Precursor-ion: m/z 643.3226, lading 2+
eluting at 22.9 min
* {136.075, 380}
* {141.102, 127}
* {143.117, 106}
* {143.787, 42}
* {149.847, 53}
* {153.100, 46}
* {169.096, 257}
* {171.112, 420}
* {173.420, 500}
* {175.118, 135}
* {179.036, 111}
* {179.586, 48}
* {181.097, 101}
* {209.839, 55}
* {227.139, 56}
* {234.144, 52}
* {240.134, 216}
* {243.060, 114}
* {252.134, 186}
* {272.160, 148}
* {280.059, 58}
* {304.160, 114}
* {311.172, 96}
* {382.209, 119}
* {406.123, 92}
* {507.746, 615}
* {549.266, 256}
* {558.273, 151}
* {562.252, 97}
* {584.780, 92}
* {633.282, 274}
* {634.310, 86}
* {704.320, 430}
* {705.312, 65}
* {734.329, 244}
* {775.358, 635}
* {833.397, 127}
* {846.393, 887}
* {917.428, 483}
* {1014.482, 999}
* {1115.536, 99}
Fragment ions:
* 175.12 = y1+
* 304.16 = y2+
* 562.25 = y4+
* 633.28 = y5+
* 704.32 = y6+
* 775.36 = y7+
* 846.39 = y8+
* 917.43 = y9+
* 1014.48 = y10+
* 507.75 = y10++
* 1115.54 = y11+
* 558.27 = y11++
* 171.11 = b2+
* 272.16 = b3+
* 549.27 = y11-H2O++
* 584.78 = y12-H2O++
* 153.10 = b2-H2O+
* 143.12 = a2+
* 634.31 = precursor-H2O++
* 141.10 = PA-CO internal
* 169.10 = PA internal
* 240.13 = PAA internal
* 311.17 = PAAA internal
* 382.21 = PAAAA internal
Peptide call: VATPAAAAAEEER
Certainty: 99%
Could also be: none found
Molecular formula: C53H88N16O21; Calculated mass: 1284.6310 Da; Mass error: -0.3 ppm; Bonds covered: 10 of 12; Organism: Mus musculus; Neutral mass: 1284.631 Da; Residues whose order the peaks leave open: V1-A2

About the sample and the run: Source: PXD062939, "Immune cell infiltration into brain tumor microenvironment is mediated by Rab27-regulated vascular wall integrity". The specimen is from Mus musculus. Proteins were subjected to digestion with trypsin. Measured on Orbitrap Fusion.